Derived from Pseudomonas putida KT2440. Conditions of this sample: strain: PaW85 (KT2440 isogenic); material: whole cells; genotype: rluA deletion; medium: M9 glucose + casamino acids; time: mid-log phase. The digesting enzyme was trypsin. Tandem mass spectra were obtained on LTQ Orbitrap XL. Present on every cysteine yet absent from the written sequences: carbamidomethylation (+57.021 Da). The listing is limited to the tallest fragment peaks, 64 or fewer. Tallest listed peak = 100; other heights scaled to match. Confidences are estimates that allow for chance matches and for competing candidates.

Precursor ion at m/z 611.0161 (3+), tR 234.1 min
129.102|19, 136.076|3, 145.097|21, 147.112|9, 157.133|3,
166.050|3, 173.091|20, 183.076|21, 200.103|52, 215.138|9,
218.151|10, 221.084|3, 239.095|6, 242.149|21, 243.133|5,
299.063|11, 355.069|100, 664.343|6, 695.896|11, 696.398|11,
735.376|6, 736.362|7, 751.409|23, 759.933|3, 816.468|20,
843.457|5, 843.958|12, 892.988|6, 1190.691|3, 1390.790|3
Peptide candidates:
1) AQIQSLGGLDKLIEAFK	90%
PTMs: none
Precursor mass error: +0.7 ppm
Matched intensity: 40%
Backbone bonds with an ion: 5 of 16
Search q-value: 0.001
Protein: VWA domain-containing protein (PP_4574, Q88E92)
Protein positions: 99-115
Precursor neutral mass: 1830.026 Da
Residues whose order the peaks leave open: A1-Q2, S5-L6, G7-F16
Peak assignments: 129.102 [y1-H2O]; 147.112 [y1]; 183.076 [b2-NH3]; 200.103 [b2]; 695.896 [y13 2+]; 696.398 [y13 2+ M+1]; 751.409 [y14-NH3 2+]; 759.933 [y14 2+]; 816.468 [y15 2+]; 1190.691 [y11]; 1390.790 [y13]